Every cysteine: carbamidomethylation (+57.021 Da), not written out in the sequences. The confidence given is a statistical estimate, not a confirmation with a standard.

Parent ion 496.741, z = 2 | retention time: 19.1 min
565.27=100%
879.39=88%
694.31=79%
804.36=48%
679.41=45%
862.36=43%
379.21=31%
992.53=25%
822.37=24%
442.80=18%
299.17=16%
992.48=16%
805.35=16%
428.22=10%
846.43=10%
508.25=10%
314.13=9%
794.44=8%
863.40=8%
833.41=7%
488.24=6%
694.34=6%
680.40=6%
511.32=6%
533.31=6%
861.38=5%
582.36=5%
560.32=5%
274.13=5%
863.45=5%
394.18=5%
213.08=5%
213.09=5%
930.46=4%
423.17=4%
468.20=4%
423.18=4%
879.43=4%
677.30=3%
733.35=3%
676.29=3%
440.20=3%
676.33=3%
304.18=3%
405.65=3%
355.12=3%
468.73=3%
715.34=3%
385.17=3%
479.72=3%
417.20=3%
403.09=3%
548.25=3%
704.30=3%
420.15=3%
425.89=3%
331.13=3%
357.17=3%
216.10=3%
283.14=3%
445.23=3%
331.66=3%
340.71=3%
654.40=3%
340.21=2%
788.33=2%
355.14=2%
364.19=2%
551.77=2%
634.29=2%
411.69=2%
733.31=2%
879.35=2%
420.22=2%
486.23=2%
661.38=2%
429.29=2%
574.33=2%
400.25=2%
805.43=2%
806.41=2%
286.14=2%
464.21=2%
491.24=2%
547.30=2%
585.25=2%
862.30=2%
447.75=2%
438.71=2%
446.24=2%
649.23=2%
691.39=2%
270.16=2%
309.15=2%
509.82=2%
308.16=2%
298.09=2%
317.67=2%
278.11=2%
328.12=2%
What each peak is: 379.21 (y3 +GFR), 508.25 (y4 +E), 565.27 (y5 +G), 283.14 (y5^2+), 694.31 (y6 +E), 822.37 (y7 +Q), 411.69 (y7^2+), 879.39 (y8 +G), 440.20 (y8^2+), 299.17 (b3 +IGQ), 428.22 (b4 +E), 304.18 (y2-H2O), 548.25 (y5-NH3), 677.30 (y6-NH3), 804.36 (y7-H2O), 805.35 (y7-NH3), 861.38 (y8-H2O), 862.36 (y8-NH3), 488.24 (prec-NH3^2+), 992.48 (prec)
Proposed peptide: IGQEGEGFR
P(correct): 0.99
Also possible: nothing close
Mods: none | Matched intensity: 60% | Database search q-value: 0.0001 | Protein's organism: Caulobacter vibrioides | Measured neutral mass: 991.467 Da | Order not shown by the fragments: G7-R9

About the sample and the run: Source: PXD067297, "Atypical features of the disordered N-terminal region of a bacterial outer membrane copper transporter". Material from Caulobacter vibrioides NA1000 was analysed. Sample details: strain: NA1000; medium: PYE. Proteolysis: trypsin. Analysis was carried out on timsTOF Pro.